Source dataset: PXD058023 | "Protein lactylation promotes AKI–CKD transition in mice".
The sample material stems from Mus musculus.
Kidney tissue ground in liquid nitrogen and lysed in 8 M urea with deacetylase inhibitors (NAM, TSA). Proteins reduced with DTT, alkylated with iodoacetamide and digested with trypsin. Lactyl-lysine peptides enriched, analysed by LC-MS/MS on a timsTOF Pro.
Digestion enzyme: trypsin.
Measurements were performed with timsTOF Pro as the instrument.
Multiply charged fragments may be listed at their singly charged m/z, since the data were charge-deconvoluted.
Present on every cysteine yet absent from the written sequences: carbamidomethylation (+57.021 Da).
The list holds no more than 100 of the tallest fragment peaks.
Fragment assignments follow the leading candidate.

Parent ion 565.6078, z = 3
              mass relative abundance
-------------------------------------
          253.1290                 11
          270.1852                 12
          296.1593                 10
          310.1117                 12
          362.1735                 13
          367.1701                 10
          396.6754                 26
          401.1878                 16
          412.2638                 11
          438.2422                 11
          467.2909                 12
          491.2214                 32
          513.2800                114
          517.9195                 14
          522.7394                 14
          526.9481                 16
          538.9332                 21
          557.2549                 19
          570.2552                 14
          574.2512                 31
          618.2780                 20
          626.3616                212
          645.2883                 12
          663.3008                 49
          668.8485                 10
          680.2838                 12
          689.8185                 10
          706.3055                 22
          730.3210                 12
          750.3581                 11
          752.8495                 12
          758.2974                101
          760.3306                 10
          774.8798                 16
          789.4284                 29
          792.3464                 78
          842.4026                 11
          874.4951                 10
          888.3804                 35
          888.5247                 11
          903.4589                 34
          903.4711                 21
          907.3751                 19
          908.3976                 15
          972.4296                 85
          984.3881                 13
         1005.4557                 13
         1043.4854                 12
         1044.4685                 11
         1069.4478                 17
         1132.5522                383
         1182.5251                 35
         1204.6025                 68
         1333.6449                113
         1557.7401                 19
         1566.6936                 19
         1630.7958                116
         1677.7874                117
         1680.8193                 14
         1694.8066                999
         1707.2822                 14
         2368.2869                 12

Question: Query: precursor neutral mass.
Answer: 1693.802 Da, where the mass equals 3 times (m/z − 1.00728).

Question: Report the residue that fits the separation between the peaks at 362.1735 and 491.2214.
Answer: Measured gap 129.0479 versus residue mass 129.0426: a match to glutamate (E).

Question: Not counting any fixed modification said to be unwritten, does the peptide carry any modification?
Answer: Yes, the peptide is modified: oxidation on M1 and hydroxyisobutyrylation on K2.

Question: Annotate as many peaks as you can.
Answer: 513.28 [y5] | 626.36 [y6 +L] | 789.43 [y7 +Y] | 903.47 [y8 +N] | 1204.60 [y11 +TAE] | 1333.64 [y12 +E] | 362.17 [b2 +M[Oxidation]K[hydroxyisobutyryl]] | 491.22 [b3 +E] | 663.30 [b5 +TA] | 792.35 [b6 +E] | 396.68 [b6++] | 1069.45 [b8 +NY] | 1182.53 [b9 +L] | 438.24 [y4-H2O] | 574.25 [b4-H2O] | 645.29 [b5-H2O] | 888.38 [b7-H2O] | 1005.46 [b8-CH4SO] | 730.32 [b12-H2O++] | 1694.81 [p]

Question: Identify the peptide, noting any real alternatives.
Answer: M[Oxidation]K[hydroxyisobutyryl]ETAENYLGHTAK
Posterior probability: 0.90